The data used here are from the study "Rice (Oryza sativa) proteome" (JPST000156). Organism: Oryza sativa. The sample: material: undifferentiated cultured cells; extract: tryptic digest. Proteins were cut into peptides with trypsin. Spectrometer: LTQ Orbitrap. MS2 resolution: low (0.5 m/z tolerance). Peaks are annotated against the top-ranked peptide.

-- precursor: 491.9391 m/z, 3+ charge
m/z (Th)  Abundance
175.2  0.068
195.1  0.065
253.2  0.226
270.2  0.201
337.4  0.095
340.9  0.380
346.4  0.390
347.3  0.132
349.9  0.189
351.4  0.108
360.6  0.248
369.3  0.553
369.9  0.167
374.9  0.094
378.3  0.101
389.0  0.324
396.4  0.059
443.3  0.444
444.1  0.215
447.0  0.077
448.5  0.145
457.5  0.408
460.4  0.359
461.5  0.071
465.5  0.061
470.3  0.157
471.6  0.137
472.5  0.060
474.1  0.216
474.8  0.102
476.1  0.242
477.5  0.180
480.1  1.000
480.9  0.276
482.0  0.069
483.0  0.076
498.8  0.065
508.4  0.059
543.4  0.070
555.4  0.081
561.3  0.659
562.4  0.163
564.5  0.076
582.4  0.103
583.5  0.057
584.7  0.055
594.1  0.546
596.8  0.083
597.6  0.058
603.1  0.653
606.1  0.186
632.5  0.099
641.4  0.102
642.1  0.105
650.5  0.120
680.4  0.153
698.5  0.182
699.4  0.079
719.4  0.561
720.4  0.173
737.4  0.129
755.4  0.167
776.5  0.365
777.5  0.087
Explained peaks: y1 (175.2), y4 (460.4), y5 (561.3), y6 (698.5), y6^2+ (349.9), y7 (755.4), y7^2+ (378.3), y8^2+ (447.0), y11^2+ (603.1), b2 (270.2), b5 (582.4), b6 (719.4), b6^2+ (360.6), b7 (776.5), b7^2+ (389.0), b8^2+ (457.5), b12^2+ (650.5), y4-17 (443.3), y5-18 (543.4), b2-17 (253.2), b6-18^2+ (351.4), b10-18^2+ (555.4), b12-18^2+ (641.4), y4 isotope (461.5), y5 isotope (562.4), y6 isotope (699.4), b6 isotope (720.4), b7 isotope (777.5)
Top candidate: LRPQSHGHTLTAR (confident, 99%)
Molecular formula: C62H104N24O18
Theoretical neutral mass: 1472.7960 Da
Mass error: -0.4 ppm
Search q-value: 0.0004
From protein: Single-stranded DNA binding protein Ssb-like OB fold domain-containing protein (OsJ_19812, A0A8J8YEH3)
Protein's organism: Oryza sativa
Neutral mass: 1472.795 Da
Stretches of unproven order: L1-R2, P3-S5, L10-A12